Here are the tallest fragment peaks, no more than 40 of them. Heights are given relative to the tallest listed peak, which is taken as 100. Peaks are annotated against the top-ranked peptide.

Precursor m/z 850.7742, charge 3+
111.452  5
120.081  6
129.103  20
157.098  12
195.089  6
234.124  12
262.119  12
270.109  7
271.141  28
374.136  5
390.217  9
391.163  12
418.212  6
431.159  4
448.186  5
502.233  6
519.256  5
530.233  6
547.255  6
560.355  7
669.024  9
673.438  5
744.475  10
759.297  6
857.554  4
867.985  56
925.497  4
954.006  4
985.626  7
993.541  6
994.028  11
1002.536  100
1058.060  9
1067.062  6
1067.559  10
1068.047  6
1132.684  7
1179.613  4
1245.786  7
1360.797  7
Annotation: 120.081 = imm. F, 129.103 = a2, 157.098 = b2, 234.124 = NF-CO internal, 262.119 = NF internal, 270.109 = PGD internal, 271.141 = b3, 390.217 = a4, 391.163 = NFE internal, 418.212 = b4, 519.256 = a5, 530.233 = b5-NH3, 547.255 = b5, 560.355 = y5, 673.438 = y6, 744.475 = y7, 857.554 = y8, 867.985 = y15(2+), 925.497 = y16(2+), 954.006 = y17(2+), 985.626 = y9, 993.541 = y18-H2O(2+), 994.028 = y18-NH3(2+), 1002.536 = y18(2+), 1058.060 = y19-H2O(2+), 1067.062 = y19(2+), 1067.559 = y19(2+) M+1, 1132.684 = y10, 1245.786 = y11, 1360.797 = y12
Peptide: GVNFEPGDPNYDLFQLAIRVASK, probability 99%
Intensity explained: 88%
Backbone bonds with an ion: 15 of 22
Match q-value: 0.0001
From protein: Ribonucleoside-triphosphate reductase class III catalytic subunit (SAMN02745219_00654, A0A1M6CET6)
Precursor neutral mass: 2549.301 Da

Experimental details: The sample material stems from Desulfofundulus sp. TPOSR. Sample conditions: strain: TPOSR (DSM 110707); genome: GCF_011393055.1; material: cells; treatment: lactate (20 mM) as electron donor; time: mid-exponential phase. Peptides were generated by digestion with trypsin. For these measurements the instrument was Orbitrap Exploris 480 and fragmentation was done by HCD.